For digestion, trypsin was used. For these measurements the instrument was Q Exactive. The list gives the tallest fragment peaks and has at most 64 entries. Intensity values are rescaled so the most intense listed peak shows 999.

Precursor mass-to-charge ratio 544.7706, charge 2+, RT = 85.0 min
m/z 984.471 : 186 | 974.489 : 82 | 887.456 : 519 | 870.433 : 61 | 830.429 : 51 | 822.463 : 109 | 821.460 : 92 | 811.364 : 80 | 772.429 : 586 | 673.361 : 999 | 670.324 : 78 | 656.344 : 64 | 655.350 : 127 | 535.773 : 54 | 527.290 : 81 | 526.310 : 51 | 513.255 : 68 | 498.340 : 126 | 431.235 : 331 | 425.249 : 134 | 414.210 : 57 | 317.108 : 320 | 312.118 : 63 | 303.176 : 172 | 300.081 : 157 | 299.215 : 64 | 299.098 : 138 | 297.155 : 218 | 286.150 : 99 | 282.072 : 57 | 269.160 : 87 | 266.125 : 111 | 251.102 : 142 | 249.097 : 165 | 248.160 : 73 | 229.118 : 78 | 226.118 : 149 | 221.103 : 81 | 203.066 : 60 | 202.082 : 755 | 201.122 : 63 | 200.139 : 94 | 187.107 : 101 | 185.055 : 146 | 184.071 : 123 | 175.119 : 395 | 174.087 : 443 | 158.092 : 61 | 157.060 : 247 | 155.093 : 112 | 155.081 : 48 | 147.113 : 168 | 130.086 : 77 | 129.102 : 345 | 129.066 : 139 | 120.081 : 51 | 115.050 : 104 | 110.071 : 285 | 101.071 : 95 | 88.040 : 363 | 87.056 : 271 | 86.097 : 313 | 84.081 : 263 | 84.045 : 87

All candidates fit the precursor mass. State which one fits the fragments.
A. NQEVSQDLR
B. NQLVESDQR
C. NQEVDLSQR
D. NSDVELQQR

D, sequence NSDVELQQR.

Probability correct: 0.99
Fragment ions:
84.045	imm(E-H2O)
86.097	imm(L/I)
87.056	a1
88.040	imm(D)
101.071	imm(Q)
158.092	y1-NH3
174.087	a2
175.119	y1
184.071	b2-H2O
185.055	b2-NH3
201.122	int VE-CO
202.082	b2
203.066	int SD
229.118	int VE
286.150	y2-NH3
299.098	b3-H2O
300.081	b3-NH3
303.176	y2
317.108	b3
414.210	y3-NH3
431.235	y3
526.310	y4-H2O
527.290	y4-NH3
655.350	y5-H2O
673.361	y5
772.429	y6
870.433	y7-NH3
887.456	y7
974.489	y8